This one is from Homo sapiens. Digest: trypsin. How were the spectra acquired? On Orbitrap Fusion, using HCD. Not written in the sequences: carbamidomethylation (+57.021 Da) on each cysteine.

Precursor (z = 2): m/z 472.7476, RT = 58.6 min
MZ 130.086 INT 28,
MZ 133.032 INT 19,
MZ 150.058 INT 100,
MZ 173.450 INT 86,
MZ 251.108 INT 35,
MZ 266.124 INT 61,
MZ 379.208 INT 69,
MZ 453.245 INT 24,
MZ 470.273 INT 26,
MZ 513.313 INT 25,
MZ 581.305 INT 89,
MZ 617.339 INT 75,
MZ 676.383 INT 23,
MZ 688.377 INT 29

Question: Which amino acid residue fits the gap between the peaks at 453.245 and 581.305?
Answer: Gap: 128.060 | Match: glutamine (Q) | Residue mass: 128.059

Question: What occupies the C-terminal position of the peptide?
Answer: Methionine (M)

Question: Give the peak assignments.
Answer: y(1) = 150.058, y(2) = 251.108, b(4) = 453.245, b(5) = 581.305, b(6)-H2O = 676.383, int(IHQ) = 379.208

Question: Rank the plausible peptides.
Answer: TTIHQLTM
Certainty: 99%
Close rivals: nothing close

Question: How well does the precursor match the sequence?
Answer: Compared with the calculated m/z (472.7471), the error amounts to +1.0 ppm.

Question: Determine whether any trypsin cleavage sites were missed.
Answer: None present.

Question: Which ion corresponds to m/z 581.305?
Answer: Ion: b(5). m/z: 581.305. Corresponds to the first 5 residues (TTIHQ), charge 1+.

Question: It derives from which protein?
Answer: Desmoplakin (DSP, P15924), residues 1375 to 1382.